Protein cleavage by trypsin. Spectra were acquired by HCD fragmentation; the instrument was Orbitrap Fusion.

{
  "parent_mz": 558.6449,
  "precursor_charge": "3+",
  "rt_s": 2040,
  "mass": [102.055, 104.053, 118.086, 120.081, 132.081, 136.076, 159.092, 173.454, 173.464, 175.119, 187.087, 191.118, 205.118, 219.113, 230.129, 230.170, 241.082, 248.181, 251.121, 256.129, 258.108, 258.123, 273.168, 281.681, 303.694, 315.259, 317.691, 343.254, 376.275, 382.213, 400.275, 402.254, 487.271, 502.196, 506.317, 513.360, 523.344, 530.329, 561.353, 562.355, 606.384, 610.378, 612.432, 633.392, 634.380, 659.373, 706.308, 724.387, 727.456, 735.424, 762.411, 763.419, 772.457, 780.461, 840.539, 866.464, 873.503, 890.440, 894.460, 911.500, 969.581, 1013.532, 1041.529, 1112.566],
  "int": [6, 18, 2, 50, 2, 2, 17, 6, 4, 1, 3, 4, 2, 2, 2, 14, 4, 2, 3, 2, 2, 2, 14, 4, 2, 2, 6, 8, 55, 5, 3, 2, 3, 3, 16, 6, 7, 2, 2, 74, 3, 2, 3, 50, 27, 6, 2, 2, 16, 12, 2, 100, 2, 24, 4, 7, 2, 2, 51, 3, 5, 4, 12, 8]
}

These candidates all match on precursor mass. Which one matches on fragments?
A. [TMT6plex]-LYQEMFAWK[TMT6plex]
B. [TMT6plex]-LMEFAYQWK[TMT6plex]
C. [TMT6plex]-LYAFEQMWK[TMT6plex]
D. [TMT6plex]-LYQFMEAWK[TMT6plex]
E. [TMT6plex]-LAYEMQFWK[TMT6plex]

Candidate A: [TMT6plex]-LYQEMFAWK[TMT6plex].

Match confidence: 99%
Explained peaks: 763.419 is b4; 562.355 is y2; 376.275 is y1; 894.460 is b5; 120.081 is imm F; 633.392 is y3; 634.380 is b3; 780.461 is y4; 104.053 is imm M; 159.092 is imm W; 506.317 is b2; 230.170 is whole tag; 273.168 is y2-NH3^2+; 1041.529 is b6; 735.424 is a4; 343.254 is b1; 1112.566 is b7; 866.464 is a5; 102.055 is imm E; 1013.532 is a6; 191.118 is int. FA-CO; 281.681 is y2^2+; 911.500 is y5; 606.384 is a3; 219.113 is int. FA; 258.123 is int. AW; 230.129 is int. AW-CO; 136.076 is imm Y; 315.259 is a1; 258.108 is int. QE